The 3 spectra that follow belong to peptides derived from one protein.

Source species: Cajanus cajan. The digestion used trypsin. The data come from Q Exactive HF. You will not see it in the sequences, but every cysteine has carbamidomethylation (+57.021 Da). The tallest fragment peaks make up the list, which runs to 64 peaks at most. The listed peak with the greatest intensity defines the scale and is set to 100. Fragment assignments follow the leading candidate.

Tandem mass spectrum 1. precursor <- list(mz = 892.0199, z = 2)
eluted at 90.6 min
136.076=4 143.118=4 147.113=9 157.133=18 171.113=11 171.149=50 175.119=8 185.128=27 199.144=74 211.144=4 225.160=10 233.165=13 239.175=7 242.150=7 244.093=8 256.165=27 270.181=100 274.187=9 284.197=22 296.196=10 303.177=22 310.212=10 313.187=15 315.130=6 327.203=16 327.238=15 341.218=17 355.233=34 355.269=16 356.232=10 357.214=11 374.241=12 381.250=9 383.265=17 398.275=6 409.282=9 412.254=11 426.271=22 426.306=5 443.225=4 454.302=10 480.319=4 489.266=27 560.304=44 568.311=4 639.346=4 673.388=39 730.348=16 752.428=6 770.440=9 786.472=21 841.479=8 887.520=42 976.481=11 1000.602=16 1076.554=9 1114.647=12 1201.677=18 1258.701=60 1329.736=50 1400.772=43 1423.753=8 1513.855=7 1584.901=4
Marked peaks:
147.113,y1+ +K
374.241,y3+ +QV
489.266,y4+ +D
560.304,y5+ +A
673.388,y6+ +L
786.472,y7+ +L
887.520,y8+ +T
1000.602,y9+ +I
1114.647,y10+ +N
1201.677,y11+ +S
1258.701,y12+ +G
1329.736,y13+ +A
1400.772,y14+ +A
1513.855,y15+ +L
1584.901,y16+ +A
199.144,b2+ +VV
270.181,b3+ +A
383.265,b4+ +L
454.302,b5+ +A
357.214,y3-NH3+
171.149,a2+
355.269,a4+
426.306,a5+
143.118,int VA-CO
157.133,int AL-CO
171.113,int VA
185.128,int AL
244.093,int DQ
256.165,int ALA
284.197,int VAL
313.187,int LAAG
315.130,int ADQ
327.203,int ALAA
355.233,int VALA
Best candidate: VVALAAGSNITLLADQVK, 99%

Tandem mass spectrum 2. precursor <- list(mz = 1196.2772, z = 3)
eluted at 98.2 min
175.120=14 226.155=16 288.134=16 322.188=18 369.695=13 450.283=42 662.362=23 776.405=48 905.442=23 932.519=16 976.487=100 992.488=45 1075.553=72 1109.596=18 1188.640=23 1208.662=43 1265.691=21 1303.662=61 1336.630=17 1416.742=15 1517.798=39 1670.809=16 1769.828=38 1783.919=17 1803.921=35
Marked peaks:
175.120,y1+ +R
322.188,y2+ +F
450.283,y3+ +K
662.362,y5+ +PD
776.405,y6+ +N
905.442,y7+ +E
976.487,y8+ +A
1075.553,y9+ +V
1188.640,y10+ +I
1303.662,y11+ +D
1416.742,y12+ +L
1517.798,y13+ +T
1803.921,y16+ +GTQ
288.134,b2+ +TW
1109.596,b10+
1208.662,b11+ +V
1265.691,b12+ +G
1670.809,b16+
1783.919,b17+ +I
226.155,int PK
Best candidate: TWEGPKPISIVGCTGSIGTQTLDIVAENPDKFR, 99%

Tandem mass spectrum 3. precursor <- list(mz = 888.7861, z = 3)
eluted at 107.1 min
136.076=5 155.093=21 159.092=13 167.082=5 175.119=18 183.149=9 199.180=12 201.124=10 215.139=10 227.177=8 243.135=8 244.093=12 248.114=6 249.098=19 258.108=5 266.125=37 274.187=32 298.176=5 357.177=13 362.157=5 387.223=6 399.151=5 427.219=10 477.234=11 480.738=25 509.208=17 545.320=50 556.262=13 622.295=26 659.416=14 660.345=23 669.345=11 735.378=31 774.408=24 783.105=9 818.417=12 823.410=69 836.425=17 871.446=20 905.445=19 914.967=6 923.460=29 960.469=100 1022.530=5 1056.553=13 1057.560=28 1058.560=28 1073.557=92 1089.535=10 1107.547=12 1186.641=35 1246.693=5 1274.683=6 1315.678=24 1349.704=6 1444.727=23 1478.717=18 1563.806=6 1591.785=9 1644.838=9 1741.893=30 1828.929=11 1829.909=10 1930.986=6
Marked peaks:
175.119,y1+ +R
545.320,y4+ +LWA
660.345,y5+ +D
823.410,y6+ +Y
960.469,y7+ +H
480.738,y7++
1073.557,y8+ +I
1186.641,y9+ +I
1315.678,y10+ +E
1444.727,y11+ +E
1644.838,y13+ +SL
1741.893,y14+ +P
871.446,y14++
1828.929,y15+ +S
914.967,y15++
266.125,b2+ +HQ
509.208,b4+ +NE
622.295,b5+ +L
735.378,b6+ +L
836.425,b7+ +T
923.460,b8+ +S
1107.547,b10+ +PS
1478.717,b13+ +LEE
1591.785,b14+ +I
248.114,b2-H2O+
249.098,b2-NH3+
362.157,b3-H2O+
818.417,b7-H2O+
905.445,b8-H2O+
1089.535,b10-H2O+
1563.806,a14+
199.180,int LL-CO
201.124,int SL
215.139,int LT
227.177,int LL
243.135,int EL
244.093,int NE
298.176,int PSL
357.177,int NEL
427.219,int PSLE
556.262,int PSLEE
669.345,int PSLEEI
136.076,immonium Y
159.092,immonium W
Best candidate: HQNELLTSPSLEEIIHYDLWAR, 99%

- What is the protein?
  1-deoxy-D-xylulose-5-phosphate reductoisomerase (KK1_027159, A0A151S841).

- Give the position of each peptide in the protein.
  TWEGPKPISIVGCTGSIGTQTLDIVAENPDKFR (71-103), VVALAAGSNITLLADQVK (104-121), HQNELLTSPSLEEIIHYDLWAR (434-455).

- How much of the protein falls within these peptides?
  They cover 15% of the protein, 73 of its 472 residues.